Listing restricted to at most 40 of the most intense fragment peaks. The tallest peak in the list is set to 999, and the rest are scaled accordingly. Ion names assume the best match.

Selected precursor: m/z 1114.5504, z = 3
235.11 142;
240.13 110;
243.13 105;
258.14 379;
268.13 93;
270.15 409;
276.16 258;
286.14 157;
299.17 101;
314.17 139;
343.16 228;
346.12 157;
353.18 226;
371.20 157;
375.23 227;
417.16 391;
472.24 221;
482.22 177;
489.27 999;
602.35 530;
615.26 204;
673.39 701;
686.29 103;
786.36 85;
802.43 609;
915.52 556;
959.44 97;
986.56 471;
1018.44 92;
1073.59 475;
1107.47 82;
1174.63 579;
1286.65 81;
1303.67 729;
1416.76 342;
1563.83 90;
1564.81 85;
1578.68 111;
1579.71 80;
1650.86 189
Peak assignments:
mz,ion
276.16,y2
375.23,y3
489.27,y4
602.35,y5
673.39,y6
802.43,y7
915.52,y8
986.56,y9
1073.59,y10
1174.63,y11
1303.67,y12
1416.76,y13
1563.83,y14
1650.86,y15
270.15,b3
371.20,b4
615.26,b6
1578.68,b15
258.14,y2-18
472.24,y4-17
1286.65,y12-17
353.18,b4-18
482.22,b5-18
235.11,int YA
243.13,int IE
299.17,int ALN
314.17,int ALE
343.16,int NVE
346.12,int TED
417.16,int ATED
Top candidate: (fo)-AVATEDAQSYAEKEGLSFIETSALEALNVEK 0.65
Measured neutral mass: 3340.629 Da

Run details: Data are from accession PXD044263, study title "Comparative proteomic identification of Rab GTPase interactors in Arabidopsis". Sample from Arabidopsis thaliana. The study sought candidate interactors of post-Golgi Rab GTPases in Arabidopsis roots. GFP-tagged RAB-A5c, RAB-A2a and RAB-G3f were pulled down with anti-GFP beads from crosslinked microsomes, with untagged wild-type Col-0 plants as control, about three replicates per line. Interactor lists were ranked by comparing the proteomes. Experimental condition: strain: Col-0; material: roots; treatment: naphthyl acetic acid; dose: 5 µM; time: 3 days after treatment (17 days growth); medium: 0.3x Murashige and Skoog, 1% sucrose, liquid; extract: anti-GFP co-immunoprecipitation of crosslinked microsomes. Cleavage enzyme: trypsin. Run on Q Exactive.